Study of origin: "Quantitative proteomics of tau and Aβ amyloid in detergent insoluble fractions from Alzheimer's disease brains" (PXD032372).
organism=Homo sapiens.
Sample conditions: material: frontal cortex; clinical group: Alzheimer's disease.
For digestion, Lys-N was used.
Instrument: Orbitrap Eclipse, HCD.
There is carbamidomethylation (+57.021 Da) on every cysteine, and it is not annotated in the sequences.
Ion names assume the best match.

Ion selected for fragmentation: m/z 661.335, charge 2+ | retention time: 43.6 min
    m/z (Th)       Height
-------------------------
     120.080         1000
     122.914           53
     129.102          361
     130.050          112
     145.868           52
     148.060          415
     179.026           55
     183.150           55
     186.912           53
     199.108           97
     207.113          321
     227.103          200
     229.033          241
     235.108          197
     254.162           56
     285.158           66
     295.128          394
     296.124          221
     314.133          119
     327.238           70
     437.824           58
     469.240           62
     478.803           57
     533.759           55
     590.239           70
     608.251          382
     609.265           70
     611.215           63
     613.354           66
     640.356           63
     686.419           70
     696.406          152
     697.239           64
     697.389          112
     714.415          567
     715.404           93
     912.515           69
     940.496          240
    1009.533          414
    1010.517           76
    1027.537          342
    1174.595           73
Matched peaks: y1 (148.060) | y2 (295.128) | y5 (608.251) | b3 (327.238) | b7 (714.415) | b9 (940.496) | b10 (1027.537) | b11 (1174.595) | y1-18 (130.050) | y5-18 (590.239) | b7-18 (696.406) | b7-17 (697.389) | b10-18 (1009.533) | b10-17 (1010.517) | a7 (686.419) | a9 (912.515) | internal TP (199.108) | internal SF-28 (207.113) | internal PE (227.103) | internal SF (235.108) | internal PES-18 (296.124) | internal PES (314.133) | immonium F (120.080)
Leading candidate: KVVGQTTPESFE (prob. 90%)
Modified residues: none
Molecular formula: C58H92N14O21
Monoisotopic mass: 1320.6561 Da
Intensity explained: 78%
Source protein: A-kinase anchor protein 12 (AKAP12, Q02952)